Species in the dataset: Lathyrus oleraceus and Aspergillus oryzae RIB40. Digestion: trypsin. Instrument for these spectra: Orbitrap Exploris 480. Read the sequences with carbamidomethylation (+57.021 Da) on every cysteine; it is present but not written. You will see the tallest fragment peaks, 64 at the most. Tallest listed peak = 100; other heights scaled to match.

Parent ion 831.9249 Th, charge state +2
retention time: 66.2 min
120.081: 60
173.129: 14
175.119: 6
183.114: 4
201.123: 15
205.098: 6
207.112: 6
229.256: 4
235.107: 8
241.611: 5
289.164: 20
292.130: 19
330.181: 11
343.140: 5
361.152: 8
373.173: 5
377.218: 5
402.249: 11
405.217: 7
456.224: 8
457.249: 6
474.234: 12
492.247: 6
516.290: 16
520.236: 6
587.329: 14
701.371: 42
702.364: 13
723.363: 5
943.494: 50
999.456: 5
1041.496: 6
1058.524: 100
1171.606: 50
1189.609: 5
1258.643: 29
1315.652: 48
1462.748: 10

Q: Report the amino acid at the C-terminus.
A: Residue: arginine (R).

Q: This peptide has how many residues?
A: Peptide length = 15 residues.

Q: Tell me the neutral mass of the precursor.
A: In daltons, 1661.835, from (m/z − 1.00728) × 2.

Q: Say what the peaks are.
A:
175.12  y1
289.16  y2
402.25  y3
516.29  y4
587.33  y5
701.37  y6
943.49  y8
1058.52  y9
1171.61  y10
1258.64  y11
1315.65  y12
1462.75  y13
201.12  b2
405.22  b4
492.25  b5
1041.50  y9-NH3
723.36  y13-NH3++
183.11  b2-H2O
330.18  b3-H2O
474.23  b5-H2O
173.13  a2
377.22  a4
205.10  internal-FG
207.11  internal-SF-CO
235.11  internal-SF
292.13  internal-SFG
373.17  internal-GSID
120.08  immonium F

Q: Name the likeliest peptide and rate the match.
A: LSFGSIDLENANINR, 0.99

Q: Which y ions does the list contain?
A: y1, y2, y3, y4, y5, y6, y8, y9, y10, y11, y12 and y13.

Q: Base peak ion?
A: The ion observed at m/z 1058.524 is y9. It represents the last 9 residues (DLENANINR), charge 1+.

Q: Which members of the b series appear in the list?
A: b2, b4 and b5.